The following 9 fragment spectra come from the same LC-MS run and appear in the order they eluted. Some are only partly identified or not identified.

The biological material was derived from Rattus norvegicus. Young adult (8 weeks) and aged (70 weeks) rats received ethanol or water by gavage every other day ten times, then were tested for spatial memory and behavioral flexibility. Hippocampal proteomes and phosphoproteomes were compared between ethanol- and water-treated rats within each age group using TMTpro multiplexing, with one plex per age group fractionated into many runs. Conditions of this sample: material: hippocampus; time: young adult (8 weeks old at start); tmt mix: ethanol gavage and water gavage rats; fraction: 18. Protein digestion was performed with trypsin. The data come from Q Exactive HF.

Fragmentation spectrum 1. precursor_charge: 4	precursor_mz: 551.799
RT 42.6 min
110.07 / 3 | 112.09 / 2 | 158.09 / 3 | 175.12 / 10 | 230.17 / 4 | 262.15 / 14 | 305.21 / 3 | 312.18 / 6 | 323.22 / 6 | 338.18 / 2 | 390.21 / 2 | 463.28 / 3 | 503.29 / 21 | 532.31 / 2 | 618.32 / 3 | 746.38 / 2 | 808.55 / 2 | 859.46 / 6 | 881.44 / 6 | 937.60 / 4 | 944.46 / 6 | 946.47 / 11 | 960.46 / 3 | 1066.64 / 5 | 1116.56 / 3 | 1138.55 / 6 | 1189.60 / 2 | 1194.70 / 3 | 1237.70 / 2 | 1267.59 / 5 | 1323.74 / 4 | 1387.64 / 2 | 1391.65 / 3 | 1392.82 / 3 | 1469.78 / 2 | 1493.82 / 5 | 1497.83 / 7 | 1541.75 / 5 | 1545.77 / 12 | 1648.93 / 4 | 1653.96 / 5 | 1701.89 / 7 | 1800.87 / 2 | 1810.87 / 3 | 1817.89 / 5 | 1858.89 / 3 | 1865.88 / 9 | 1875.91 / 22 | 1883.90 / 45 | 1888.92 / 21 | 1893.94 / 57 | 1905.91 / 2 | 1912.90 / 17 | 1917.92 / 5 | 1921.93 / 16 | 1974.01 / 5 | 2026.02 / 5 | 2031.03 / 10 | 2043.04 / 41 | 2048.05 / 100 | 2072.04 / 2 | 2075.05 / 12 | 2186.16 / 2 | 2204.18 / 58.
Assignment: [+304.2071]-AK[+304.2071]EEQELQDIQSR + a sodium ion in place of a proton (+21.982 Da) (site open)
Chance of being right: 40%
Also possible: none of these - 60%
Fragment matches:
112.09: Imm-R-NH3
158.09: y1-NH3
175.12: y1
262.15: y2
305.21: intact tag
390.21: y3
503.29: y4
618.32: y5
746.38: y6
808.55: b2
859.46: y7
937.60: b3
1066.64: b4
1138.55: y9
1194.70: b5
1267.59: y10
1701.89: b9
2204.18: precursor

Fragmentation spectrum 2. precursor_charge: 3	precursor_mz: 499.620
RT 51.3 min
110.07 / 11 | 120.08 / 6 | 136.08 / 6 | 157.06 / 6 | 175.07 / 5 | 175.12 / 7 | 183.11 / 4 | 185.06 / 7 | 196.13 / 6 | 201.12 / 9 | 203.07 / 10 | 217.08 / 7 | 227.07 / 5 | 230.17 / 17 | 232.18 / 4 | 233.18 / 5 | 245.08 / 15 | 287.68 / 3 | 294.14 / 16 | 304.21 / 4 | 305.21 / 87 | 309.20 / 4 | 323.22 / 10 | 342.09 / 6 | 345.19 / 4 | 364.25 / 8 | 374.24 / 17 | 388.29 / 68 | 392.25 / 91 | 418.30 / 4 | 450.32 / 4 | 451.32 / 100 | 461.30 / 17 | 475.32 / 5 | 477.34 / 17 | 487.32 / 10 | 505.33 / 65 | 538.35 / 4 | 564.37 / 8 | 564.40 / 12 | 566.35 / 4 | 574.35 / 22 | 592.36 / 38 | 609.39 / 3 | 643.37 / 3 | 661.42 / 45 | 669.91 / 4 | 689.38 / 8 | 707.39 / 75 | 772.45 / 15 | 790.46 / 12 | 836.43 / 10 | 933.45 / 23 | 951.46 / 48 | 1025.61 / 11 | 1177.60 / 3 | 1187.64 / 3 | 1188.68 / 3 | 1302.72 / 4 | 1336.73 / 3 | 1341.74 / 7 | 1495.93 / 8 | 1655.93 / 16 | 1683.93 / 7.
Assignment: unidentified

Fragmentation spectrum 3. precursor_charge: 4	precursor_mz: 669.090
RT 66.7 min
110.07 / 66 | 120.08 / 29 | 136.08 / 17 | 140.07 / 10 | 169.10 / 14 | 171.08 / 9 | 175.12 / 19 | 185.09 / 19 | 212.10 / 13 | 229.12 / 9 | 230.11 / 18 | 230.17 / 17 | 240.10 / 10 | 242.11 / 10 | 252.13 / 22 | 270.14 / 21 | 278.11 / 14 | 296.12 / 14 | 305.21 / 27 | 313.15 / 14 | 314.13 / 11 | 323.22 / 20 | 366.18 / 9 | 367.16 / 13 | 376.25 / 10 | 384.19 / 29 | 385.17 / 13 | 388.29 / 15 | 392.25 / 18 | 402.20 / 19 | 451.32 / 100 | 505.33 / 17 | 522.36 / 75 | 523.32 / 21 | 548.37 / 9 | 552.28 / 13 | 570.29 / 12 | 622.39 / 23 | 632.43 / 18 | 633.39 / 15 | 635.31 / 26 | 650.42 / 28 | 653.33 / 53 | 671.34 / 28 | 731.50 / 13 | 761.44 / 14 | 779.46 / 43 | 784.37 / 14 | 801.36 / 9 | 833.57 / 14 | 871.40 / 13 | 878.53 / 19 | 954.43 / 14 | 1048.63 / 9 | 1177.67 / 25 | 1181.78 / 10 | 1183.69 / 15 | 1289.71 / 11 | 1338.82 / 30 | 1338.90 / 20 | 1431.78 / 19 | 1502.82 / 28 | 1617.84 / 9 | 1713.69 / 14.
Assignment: QTTAPATMSTAASGTTM[+15.9949]GLVEQAK[+304.2071]
Chance of being right: 85%
Also possible: none of these - 15%
Molecular formula: C104[13C]7H190N28[15N]2O41S2
Stretches of unproven order: Q1-T2, T3-A4, P5-A6, M8-M17, G18-L19
Fragment matches:
169.10: int. AP
212.10: b2-H2O
229.12: int. VE
230.11: b2
252.13: int. TAP-H2O
270.14: int. TAP
305.21: intact tag
313.15: b3-H2O
314.13: b3-NH3
384.19: b4-H2O
385.17: b4-NH3
402.20: b4
451.32: y1
505.33: y2-NH3
522.36: y2
552.28: b6-H2O
570.29: b6
633.39: y3-NH3
650.42: y3
653.33: b7-H2O
671.34: b7
761.44: y4-H2O
779.46: y4
784.37: b8-H2O
871.40: b9-H2O
878.53: y5
1048.63: y7

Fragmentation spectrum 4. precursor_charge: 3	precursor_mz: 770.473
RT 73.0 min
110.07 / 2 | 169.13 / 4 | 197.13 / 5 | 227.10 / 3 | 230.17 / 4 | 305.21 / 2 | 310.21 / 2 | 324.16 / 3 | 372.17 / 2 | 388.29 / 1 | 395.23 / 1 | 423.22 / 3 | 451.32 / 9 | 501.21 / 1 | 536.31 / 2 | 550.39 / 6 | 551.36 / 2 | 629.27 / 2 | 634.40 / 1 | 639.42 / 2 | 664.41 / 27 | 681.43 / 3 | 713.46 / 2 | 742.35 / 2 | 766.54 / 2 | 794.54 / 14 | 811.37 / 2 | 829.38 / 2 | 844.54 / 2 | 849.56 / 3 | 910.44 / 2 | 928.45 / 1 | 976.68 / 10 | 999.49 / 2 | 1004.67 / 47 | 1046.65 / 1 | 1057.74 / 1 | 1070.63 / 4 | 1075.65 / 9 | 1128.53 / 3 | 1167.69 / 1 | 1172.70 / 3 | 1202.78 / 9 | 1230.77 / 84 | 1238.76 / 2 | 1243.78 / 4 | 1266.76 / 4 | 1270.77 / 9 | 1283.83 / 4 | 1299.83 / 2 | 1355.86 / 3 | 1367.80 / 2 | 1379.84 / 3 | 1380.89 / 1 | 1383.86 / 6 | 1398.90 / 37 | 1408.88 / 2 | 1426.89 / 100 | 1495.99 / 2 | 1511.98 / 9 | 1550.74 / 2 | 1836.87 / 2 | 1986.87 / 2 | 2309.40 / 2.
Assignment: [+304.2071]-GK[+304.2071]PLPEPVLW[+31.9898]TK[+304.2071]
Chance of being right: 85%
Also possible: none of these - 15%
Molecular formula: C90[13C]21H180N18[15N]6O27
Stretches of unproven order: G1-K2, P3-L4, L9-T11
Fragment matches:
169.13: int. PV-CO
197.13: int. PV
227.10: int. PE
305.21: intact tag
310.21: int. PVL
324.16: int. PEP
423.22: int. PEPV
451.32: y1
536.31: int. PEPVL
551.36: b5++
664.41: b7++
766.54: a2
794.54: b2
976.68: a4
1004.67: b4
1202.78: a6
1230.77: b6
1398.90: a8
1408.88: b8-H2O
1426.89: b8
2309.40: precursor

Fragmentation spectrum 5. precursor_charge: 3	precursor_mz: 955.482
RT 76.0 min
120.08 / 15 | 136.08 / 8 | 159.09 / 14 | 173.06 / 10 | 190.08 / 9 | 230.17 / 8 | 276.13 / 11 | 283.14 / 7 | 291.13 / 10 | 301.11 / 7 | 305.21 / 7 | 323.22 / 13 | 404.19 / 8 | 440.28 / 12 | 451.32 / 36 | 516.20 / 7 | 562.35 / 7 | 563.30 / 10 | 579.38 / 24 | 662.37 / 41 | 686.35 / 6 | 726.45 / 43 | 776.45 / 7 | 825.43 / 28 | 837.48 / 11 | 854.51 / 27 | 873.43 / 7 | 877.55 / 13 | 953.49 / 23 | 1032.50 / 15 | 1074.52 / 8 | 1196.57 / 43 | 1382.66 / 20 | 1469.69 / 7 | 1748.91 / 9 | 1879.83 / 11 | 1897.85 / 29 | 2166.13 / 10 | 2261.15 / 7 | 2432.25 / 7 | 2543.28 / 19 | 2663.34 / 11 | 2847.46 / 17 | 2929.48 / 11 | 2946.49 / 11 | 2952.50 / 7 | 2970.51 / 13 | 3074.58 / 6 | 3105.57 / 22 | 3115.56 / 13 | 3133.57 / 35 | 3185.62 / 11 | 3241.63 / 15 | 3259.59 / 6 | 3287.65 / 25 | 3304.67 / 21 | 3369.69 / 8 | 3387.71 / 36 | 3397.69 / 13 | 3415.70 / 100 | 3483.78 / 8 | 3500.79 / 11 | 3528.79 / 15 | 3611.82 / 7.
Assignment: [+304.2071]-EEVYQQDWSQNN[+0.9840]ALQFQK[+304.2071]
Chance of being right: 50%
Also possible: [+304.2071]-EEVYQQDWSQN[+0.9840]NALQFQK[+304.2071] - 45%
The fragments leave the site open.
Fragment matches (best match):
120.08: Imm-F
136.08: Imm-Y
159.09: Imm-W
301.11: int. NN[+0.9840]A
305.21: intact tag
404.19: int. QFQ
451.32: y1
562.35: y2-NH3
563.30: b2
579.38: y2
662.37: b3
726.45: y3
825.43: b4
837.48: y4-NH3
854.51: y4
953.49: b5
1196.57: b7
1382.66: b8
1469.69: b9
1879.83: b13-H2O
1897.85: b13

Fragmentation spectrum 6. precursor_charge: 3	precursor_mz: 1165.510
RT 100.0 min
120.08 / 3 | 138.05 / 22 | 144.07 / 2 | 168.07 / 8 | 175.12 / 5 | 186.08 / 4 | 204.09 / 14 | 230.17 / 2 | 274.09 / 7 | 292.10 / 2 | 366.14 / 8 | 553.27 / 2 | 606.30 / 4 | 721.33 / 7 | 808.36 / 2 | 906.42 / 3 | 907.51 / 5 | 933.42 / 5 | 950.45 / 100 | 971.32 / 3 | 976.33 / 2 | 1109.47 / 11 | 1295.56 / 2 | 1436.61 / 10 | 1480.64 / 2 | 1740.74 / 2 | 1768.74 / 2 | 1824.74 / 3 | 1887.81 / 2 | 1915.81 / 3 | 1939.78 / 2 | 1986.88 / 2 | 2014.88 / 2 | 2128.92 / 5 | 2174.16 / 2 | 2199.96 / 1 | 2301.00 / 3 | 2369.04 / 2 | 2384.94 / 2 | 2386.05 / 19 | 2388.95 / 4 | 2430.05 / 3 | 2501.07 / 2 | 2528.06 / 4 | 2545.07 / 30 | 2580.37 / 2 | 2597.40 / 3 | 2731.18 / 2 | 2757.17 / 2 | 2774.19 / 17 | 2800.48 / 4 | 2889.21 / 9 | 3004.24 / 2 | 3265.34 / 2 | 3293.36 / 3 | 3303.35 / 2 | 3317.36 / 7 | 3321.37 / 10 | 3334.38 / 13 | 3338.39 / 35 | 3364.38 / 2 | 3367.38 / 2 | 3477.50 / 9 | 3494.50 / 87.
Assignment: not identified

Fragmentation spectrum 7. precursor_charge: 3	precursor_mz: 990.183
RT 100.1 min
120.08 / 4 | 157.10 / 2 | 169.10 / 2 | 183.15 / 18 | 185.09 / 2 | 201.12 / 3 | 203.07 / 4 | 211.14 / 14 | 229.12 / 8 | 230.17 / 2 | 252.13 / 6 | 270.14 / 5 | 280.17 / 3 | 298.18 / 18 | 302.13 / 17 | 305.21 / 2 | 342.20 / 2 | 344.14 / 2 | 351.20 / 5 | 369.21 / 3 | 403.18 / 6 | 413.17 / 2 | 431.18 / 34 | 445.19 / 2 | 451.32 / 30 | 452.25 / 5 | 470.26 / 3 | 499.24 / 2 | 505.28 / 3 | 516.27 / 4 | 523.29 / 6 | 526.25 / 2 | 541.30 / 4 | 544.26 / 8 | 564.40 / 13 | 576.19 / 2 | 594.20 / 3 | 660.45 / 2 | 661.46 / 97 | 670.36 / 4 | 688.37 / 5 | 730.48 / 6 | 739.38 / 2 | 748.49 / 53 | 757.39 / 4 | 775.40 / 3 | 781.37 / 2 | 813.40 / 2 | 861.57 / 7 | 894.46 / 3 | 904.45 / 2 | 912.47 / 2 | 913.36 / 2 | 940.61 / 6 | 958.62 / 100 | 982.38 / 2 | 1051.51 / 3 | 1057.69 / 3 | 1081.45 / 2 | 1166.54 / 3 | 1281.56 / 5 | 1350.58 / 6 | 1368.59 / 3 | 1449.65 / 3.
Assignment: SDVEIPATVTAFSFEDDSVPLSPLK[+304.2071]
Chance of being right: 99%
Also possible: -
Molecular formula: C128[13C]7H211N27[15N]2O45
Stretches of unproven order: S1-D2, P6-T8, T10-S18
Fragment matches:
120.08: Imm-F
157.10: int. SP-CO
169.10: int. PA
183.15: int. IP-CO
185.09: int. SP
201.12: int. TV
203.07: b2
211.14: int. IP
229.12: int. VE
252.13: int. PAT-H2O
270.14: int. PAT
280.17: int. PLS-H2O
298.18: int. PLS
302.13: b3
305.21: intact tag
342.20: int. VEI
344.14: int. DVE
369.21: int. PATV
403.18: a4
413.17: b4-H2O
431.18: b4
451.32: y1
470.26: int. PATVT
516.27: a5
526.25: b5-H2O
541.30: int. PATVTA
544.26: b5
564.40: y2
661.46: y3
730.48: y4-H2O
748.49: y4
813.40: b8
861.57: y5
894.46: b9-H2O
912.47: b9
940.61: y6-H2O
958.62: y6
1057.69: y7

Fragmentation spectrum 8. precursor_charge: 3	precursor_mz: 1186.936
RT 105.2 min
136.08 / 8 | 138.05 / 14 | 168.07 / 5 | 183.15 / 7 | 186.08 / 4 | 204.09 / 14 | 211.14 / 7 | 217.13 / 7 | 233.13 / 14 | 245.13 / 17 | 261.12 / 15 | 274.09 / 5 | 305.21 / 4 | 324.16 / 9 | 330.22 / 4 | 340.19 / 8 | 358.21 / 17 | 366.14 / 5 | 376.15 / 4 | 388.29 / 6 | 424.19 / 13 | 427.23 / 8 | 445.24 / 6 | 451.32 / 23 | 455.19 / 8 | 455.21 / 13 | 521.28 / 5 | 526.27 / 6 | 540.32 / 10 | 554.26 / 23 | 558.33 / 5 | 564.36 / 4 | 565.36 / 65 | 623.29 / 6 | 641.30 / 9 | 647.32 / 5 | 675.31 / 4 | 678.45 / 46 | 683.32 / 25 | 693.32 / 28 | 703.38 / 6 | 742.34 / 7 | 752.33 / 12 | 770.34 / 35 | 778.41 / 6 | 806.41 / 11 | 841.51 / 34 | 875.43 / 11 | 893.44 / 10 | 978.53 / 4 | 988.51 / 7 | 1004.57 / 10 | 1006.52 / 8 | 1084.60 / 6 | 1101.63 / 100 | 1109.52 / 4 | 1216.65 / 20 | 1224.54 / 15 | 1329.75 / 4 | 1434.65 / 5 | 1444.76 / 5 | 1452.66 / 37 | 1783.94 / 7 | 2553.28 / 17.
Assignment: SLPFIYGDIPPEMVSEPLEDLDPYYINK[+304.2071]
Chance of being right: 99%
Also possible: -
Molecular formula: C160[13C]7H249N31[15N]2O50S
Stretches of unproven order: S1-F4, Y6-G7, P10-E16, P17-E19
Fragment matches:
136.08: Imm-Y
183.15: int. LP-CO
211.14: int. LP
217.13: int. PF-CO
233.13: int. PY-CO
245.13: int. PF
261.12: int. PY
305.21: intact tag
324.16: int. PPE
340.19: int. EPL
358.21: int. LPF
376.15: int. DPY
424.19: int. PYY
427.23: b4-H2O
445.24: b4
451.32: y1
455.19: int. PPEM
455.21: int. PLED
521.28: int. PFIY
540.32: b5-H2O
554.26: int. YYIN
558.33: b5
565.36: y2
641.30: int. PPEMVS
678.45: y3
683.32: int. PLEDLD
693.32: int. PFIYGD
703.38: b6-H2O
778.41: b7
841.51: y4
875.43: b8-H2O
893.44: b8
978.53: a9
988.51: b9-H2O
1004.57: y5
1006.52: b9
1084.60: y6-NH3
1101.63: y6
1216.65: y7
1329.75: y8
1444.76: y9
1783.94: y12
2553.28: y19

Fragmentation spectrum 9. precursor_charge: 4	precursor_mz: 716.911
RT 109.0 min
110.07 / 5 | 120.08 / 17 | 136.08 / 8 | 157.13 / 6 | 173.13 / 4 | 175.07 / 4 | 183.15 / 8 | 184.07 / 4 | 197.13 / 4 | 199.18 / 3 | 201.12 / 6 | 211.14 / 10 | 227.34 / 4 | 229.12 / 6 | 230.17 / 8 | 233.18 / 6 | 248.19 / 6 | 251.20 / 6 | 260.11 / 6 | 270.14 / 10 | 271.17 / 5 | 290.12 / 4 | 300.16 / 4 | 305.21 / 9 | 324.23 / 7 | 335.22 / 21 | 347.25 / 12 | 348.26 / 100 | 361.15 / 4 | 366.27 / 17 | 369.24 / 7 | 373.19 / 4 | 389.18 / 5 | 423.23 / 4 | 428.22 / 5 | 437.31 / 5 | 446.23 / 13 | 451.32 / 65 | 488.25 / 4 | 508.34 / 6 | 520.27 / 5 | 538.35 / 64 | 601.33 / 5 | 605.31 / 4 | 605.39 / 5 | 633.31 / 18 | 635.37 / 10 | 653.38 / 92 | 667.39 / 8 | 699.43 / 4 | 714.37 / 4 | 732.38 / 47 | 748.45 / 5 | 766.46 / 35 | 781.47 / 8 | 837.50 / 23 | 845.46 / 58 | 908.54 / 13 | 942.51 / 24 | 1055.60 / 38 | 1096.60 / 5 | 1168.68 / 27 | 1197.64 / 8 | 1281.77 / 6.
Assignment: MLQM[+15.9949]LVLPLIISSLVTGMAALDSK[+304.2071]
Chance of being right: 55%
Also possible: M[+15.9949]LQMLVLPLIISSLVTGMAALDSK[+304.2071] - 45%
The fragments leave the site open.
Fragment matches (best match):
173.13: int. IS-CO
175.07: int. SS
183.15: int. LP-CO
201.12: int. IS
211.14: int. LP
229.12: int. LD
260.11: int. GMA
290.12: int. TGM
300.16: int. ALD
305.21: intact tag
324.23: int. LPL
361.15: int. TGMA
373.19: b3
389.18: int. LQM[+15.9949]
437.31: int. LPLI
451.32: y1
488.25: int. QM[+15.9949]LV
538.35: y2
605.31: a5
633.31: b5
635.37: y3-H2O
653.38: y3
714.37: b6-H2O
732.38: b6
748.45: y4-H2O
766.46: y4
781.47: b7-CH4SO
837.50: y5
845.46: b7
908.54: y6
942.51: b8
1055.60: b9
1096.60: y8
1168.68: b10
1197.64: y9
1281.77: b11